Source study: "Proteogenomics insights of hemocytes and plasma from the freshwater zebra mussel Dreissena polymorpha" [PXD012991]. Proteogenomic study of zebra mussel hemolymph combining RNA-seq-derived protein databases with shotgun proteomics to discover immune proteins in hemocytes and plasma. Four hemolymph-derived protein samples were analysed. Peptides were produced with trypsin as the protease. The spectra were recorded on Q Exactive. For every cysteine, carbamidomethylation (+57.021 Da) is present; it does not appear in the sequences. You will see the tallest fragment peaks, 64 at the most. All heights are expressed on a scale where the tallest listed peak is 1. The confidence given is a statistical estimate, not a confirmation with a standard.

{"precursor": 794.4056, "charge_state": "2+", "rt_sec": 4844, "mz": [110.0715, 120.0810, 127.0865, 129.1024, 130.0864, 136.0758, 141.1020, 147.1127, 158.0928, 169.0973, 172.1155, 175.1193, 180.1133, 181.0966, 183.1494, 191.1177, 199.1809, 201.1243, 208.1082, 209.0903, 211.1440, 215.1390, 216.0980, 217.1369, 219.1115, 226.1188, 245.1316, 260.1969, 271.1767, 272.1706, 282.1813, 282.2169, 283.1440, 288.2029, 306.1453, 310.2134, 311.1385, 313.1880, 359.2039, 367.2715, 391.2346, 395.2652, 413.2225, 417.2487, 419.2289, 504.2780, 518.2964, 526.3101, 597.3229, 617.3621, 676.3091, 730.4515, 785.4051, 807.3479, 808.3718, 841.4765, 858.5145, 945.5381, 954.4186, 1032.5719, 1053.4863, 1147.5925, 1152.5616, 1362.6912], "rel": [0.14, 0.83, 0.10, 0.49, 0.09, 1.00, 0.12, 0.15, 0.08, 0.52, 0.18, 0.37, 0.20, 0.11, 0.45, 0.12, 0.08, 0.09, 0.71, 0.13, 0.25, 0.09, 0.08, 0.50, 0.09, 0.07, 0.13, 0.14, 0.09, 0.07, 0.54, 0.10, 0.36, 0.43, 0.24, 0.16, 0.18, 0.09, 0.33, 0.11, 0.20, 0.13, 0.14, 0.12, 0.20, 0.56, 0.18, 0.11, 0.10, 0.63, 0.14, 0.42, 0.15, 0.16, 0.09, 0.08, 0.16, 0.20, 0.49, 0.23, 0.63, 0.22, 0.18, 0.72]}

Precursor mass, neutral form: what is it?
Mass (neutral) 1586.797 Da, computed as (m/z − 1.00728) × 2.

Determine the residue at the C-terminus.
Arginine [R].

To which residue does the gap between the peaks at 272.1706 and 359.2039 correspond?
Spacing 87.0333 -> serine (S), residue mass 87.0320.

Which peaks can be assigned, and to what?
y1 +R (175.1193), y2 +P (272.1706), y3 +S (359.2039), y6 +AMD (676.3091), y7 +M (807.3479), y8 +F (954.4186), y9 +V (1053.4863), y10 +V (1152.5616), y12 +PL (1362.6912), b2 +QP (226.1188), y1-NH3 (158.0928), b2-H2O (208.1082), b2-NH3 (209.0903), b3-NH3 (306.1453), b4-NH3 (419.2289), b5-NH3 (518.2964), b6-NH3 (617.3621), prec-H2O²⁺ (785.4051), int PLV (310.2134), imm(F) (120.0810)

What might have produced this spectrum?
QPPLVVFMAMDSPR (firm)
Probable second peptide in the scan: MIPAIISDNGGYDSSQLISELR/3 at m/z 793.74, with b2 (245.1316), y2 (288.2029), b4 (413.2225), y3 (417.2487), y4 (504.2780), b5 (526.3101), y6 (730.4515), y8 (945.5381), y9 (1032.5719), y10 (1147.5925)